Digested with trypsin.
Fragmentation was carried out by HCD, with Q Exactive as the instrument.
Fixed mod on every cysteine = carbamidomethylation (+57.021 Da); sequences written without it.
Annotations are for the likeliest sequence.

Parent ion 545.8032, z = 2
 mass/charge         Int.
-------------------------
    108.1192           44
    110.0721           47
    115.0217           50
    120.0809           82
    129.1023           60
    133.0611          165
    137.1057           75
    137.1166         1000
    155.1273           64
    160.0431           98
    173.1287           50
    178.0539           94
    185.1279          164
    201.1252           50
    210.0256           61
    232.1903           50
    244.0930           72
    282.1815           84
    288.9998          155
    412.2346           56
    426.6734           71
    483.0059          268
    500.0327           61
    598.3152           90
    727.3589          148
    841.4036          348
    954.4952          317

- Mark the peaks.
  - 185.1279: y1
- 598.3152: y5
- 727.3589: y6
- 841.4036: y7
- 954.4952: y8
- 232.1903: b2-H2O

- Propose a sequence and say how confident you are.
  K[Label:13C(6)15N(2)]LNEQSPTR[Label:13C(6)15N(4)] (almost certain)